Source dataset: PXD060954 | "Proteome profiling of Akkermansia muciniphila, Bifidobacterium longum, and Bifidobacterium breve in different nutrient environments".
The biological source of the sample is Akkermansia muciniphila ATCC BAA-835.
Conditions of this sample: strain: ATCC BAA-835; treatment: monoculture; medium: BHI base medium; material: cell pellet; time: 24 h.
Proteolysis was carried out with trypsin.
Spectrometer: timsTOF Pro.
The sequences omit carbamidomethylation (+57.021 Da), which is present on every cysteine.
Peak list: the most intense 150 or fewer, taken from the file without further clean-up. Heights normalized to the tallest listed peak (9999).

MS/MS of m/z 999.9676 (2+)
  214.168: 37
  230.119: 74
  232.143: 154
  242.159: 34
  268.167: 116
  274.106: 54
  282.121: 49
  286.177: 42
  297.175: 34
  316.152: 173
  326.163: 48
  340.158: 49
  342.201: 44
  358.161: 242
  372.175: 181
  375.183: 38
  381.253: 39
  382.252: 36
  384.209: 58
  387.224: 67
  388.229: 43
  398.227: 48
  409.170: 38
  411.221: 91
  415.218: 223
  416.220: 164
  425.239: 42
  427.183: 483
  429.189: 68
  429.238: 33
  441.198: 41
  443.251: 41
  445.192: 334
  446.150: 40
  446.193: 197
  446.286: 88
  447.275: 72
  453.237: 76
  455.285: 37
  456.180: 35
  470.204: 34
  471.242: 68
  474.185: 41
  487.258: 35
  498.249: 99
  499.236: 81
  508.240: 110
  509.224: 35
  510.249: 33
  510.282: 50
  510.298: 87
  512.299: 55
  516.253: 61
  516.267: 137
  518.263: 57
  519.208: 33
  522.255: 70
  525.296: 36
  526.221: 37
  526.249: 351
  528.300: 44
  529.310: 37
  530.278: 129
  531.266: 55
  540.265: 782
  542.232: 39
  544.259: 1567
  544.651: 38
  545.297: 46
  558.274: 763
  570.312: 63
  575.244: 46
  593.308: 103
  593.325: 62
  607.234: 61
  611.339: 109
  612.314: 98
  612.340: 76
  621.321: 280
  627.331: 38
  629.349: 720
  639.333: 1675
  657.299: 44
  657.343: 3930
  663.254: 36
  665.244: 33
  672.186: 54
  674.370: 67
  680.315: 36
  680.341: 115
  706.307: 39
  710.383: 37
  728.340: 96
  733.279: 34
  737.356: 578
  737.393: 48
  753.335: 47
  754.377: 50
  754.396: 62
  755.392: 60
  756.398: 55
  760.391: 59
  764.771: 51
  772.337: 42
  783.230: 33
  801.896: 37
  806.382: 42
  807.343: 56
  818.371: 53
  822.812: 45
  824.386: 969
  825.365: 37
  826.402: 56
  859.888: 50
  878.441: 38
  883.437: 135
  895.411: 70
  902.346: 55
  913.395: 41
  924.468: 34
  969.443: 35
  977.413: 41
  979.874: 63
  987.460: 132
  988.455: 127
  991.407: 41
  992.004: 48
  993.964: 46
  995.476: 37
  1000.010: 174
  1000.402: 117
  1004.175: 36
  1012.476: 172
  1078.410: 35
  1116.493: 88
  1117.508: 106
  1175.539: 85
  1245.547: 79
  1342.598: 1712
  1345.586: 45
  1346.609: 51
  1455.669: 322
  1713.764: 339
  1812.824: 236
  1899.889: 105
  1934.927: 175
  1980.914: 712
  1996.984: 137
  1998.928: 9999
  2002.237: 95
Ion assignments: 232.143 (y2) | 593.308 (y5) | 680.341 (y6) | 737.356 (y7) | 824.386 (y8) | 987.460 (y9) | 1116.493 (y10) | 1245.547 (y11) | 1342.598 (y12) | 1455.669 (y13) | 728.340 (y13^2) | 1713.764 (y15) | 1812.824 (y16) | 1899.889 (y17) | 286.177 (b3) | 415.218 (b4) | 544.259 (b5) | 657.343 (b6) | 754.396 (b7) | 883.437 (b8) | 1012.476 (b9) | 1175.539 (b10) | 429.238 (y4-NH3) | 529.310 (y5-CH4SO) | 760.391 (y8-CH4SO) | 806.382 (y8-H2O) | 969.443 (y9-H2O) | 268.167 (b3-H2O) | 526.249 (b5-H2O) | 639.333 (b6-H2O) | 387.224 (a4) | 516.267 (a5) | 629.349 (a6) | 1998.928 (precursor) | 358.161 (internal VEE) | 372.175 (internal EEL) | 445.192 (internal SVEE) | 471.242 (internal VEEL) | 519.208 (internal PEEY) | 446.193 (internal SVEE 13C) | 988.455 (y9 13C)
Shortlist:
  VSVEELPEEYSGSM[+15.9949]TLGR, probability 99%
Molecular formula: C84H135N21O33S
Error: -2.3 ppm
Bond coverage: 14 of 17
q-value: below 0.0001
Protein match: ROK family protein (Amuc_0590, B2UPF0)
Species: Akkermansia muciniphila
Order taken from the database: M14-L16, G17-R18